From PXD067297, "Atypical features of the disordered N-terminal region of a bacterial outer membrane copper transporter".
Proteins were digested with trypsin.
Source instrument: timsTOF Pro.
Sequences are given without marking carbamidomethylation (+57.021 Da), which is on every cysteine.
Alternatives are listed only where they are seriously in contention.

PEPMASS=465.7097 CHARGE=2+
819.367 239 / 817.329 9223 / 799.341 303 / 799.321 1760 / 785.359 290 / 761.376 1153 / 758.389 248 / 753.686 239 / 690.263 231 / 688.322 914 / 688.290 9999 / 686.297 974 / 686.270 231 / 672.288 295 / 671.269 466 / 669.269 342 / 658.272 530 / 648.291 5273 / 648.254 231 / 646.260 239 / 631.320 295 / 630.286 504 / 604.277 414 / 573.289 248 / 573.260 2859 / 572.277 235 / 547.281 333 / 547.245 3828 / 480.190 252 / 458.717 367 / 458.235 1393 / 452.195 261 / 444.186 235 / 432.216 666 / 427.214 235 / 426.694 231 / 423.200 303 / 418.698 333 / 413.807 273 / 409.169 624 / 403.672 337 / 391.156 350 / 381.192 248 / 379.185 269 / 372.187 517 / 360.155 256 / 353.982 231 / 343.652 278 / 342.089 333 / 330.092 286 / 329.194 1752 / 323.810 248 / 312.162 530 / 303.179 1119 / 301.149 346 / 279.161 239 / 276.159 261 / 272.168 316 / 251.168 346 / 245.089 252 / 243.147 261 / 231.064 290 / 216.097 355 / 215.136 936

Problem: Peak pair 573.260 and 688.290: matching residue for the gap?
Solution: The two peaks differ by 115.030; this matches aspartate (D), residue mass 115.027.

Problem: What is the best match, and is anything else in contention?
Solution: LEDDEGPR
Certainty: confident, 99%
Close rivals: none found

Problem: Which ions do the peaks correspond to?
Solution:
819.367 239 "unassigned" / 817.329 9223 "y7" / 799.341 303 "unassigned" / 799.321 1760 "y7-H2O" / 785.359 290 "unassigned" / 761.376 1153 "unassigned" / 758.389 248 "unassigned" / 753.686 239 "unassigned" / 690.263 231 "unassigned" / 688.322 914 "unassigned" / 688.290 9999 "y6" / 686.297 974 "unassigned" / 686.270 231 "unassigned" / 672.288 295 "unassigned" / 671.269 466 "y6-NH3" / 669.269 342 "unassigned" / 658.272 530 "unassigned" / 648.291 5273 "unassigned" / 648.254 231 "unassigned" / 646.260 239 "unassigned" / 631.320 295 "unassigned" / 630.286 504 "unassigned" / 604.277 414 "unassigned" / 573.289 248 "unassigned" / 573.260 2859 "y5" / 572.277 235 "unassigned" / 547.281 333 "unassigned" / 547.245 3828 "unassigned" / 480.190 252 "unassigned" / 458.717 367 "unassigned" / 458.235 1393 "y4" / 452.195 261 "unassigned" / 444.186 235 "unassigned" / 432.216 666 "unassigned" / 427.214 235 "unassigned" / 426.694 231 "unassigned" / 423.200 303 "unassigned" / 418.698 333 "unassigned" / 413.807 273 "unassigned" / 409.169 624 "y7++" / 403.672 337 "unassigned" / 391.156 350 "unassigned" / 381.192 248 "unassigned" / 379.185 269 "unassigned" / 372.187 517 "unassigned" / 360.155 256 "unassigned" / 353.982 231 "unassigned" / 343.652 278 "unassigned" / 342.089 333 "unassigned" / 330.092 286 "unassigned" / 329.194 1752 "y3" / 323.810 248 "unassigned" / 312.162 530 "y3-NH3" / 303.179 1119 "unassigned" / 301.149 346 "unassigned" / 279.161 239 "unassigned" / 276.159 261 "unassigned" / 272.168 316 "y2" / 251.168 346 "unassigned" / 245.089 252 "unassigned" / 243.147 261 "unassigned" / 231.064 290 "unassigned" / 216.097 355 "unassigned" / 215.136 936 "a2"

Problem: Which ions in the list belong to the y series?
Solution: y2, y3, y4, y5, y6 and y7.